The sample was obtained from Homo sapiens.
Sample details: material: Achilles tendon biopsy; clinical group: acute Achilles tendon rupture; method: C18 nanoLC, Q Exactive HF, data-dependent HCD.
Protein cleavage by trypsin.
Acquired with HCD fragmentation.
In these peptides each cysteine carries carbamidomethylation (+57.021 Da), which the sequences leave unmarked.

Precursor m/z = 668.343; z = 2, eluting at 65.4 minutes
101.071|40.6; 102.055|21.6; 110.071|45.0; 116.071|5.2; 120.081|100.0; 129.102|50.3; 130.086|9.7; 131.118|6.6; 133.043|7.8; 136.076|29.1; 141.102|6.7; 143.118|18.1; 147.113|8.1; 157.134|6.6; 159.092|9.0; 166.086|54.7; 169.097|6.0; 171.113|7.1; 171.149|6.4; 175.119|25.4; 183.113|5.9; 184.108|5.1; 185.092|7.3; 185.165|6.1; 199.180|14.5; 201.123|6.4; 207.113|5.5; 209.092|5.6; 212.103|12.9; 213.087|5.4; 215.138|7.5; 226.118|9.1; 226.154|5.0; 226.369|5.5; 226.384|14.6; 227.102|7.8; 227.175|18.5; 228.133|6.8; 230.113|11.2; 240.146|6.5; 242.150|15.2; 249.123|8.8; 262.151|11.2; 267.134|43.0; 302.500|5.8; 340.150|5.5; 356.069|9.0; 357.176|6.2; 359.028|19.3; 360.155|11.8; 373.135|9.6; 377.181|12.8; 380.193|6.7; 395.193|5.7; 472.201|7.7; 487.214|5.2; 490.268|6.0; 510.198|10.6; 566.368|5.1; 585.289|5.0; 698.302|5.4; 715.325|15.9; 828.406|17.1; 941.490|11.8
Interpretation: DKDQEVLLQTF
ID confidence: almost certain, 99%
Runners-up: -
Theoretical neutral mass: 1334.6718 Da
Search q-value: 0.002
Organism: Homo sapiens
Observed mass: 1334.671 Da
Residues the ladder does not order: D1-Q4, E5-V6
Fragment assignments: {"Imm-Q": 101.071, "Imm-E": 102.055, "Imm-F": 120.081, "y1": 166.086, "b2-H2O": 226.118, "b2-NH3": 227.102, "y2-H2O": 249.123, "y2": 267.134, "int. QEV": 357.176, "int. DQE": 373.135, "y3-H2O": 377.181, "y3": 395.193, "int. DQEV": 472.201, "b4": 487.214, "y4-H2O": 490.268, "b6-NH3": 698.302, "b6": 715.325, "b7": 828.406, "b8": 941.490}